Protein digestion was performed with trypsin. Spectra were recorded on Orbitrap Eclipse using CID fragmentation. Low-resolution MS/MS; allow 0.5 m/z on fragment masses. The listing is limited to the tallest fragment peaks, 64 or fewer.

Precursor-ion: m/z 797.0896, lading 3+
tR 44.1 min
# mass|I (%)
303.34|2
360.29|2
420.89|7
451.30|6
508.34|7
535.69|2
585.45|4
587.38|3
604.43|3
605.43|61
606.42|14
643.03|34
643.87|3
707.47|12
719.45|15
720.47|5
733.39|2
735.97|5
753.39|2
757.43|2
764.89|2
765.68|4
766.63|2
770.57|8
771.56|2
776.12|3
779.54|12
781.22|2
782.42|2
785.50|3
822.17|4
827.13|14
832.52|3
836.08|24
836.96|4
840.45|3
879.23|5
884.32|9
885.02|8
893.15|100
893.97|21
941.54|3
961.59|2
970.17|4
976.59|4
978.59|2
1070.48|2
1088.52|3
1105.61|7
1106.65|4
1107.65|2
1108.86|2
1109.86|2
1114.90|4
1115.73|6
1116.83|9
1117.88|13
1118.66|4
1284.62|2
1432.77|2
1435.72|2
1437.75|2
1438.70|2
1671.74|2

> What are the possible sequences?
1. (+304.21)-TRYDTEVDEGSLNPGK(+304.21)	0.99

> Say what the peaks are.
y1 at 451.30; y2 at 508.34; y3 at 605.43; y3++ at 303.34; y4 at 719.45; y4++ at 360.29; y5 at 832.52; y7 at 976.59; y8 at 1105.61; b4 at 840.45; b4++ at 420.89; b5 at 941.54; b7++ at 585.45; b8 at 1284.62; b8++ at 643.03; b10++ at 735.97; b11++ at 779.54; b12++ at 836.08; b13++ at 893.15; b15++ at 970.17; y3-H2O at 587.38; b11-H2O++ at 770.57; b12-H2O++ at 827.13; b9++ or b3-H2O at 707.47; b13-H2O++ or b13-NH3++ at 884.32; y3 iso1 at 606.42; y4 iso1 at 720.47; y8 iso1 at 1106.65

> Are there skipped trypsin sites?
1 (after R2).

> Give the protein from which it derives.
Hexokinase HKDC1 (HKDC1, Q2TB90), residues 722 to 737.

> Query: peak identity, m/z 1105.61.
m/z 1105.61, ion y8, the last 8 residues (EGSLNPGK), charge 1+.

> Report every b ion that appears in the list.
b4, b5, b7, b8, b10, b11, b12, b13 and b15.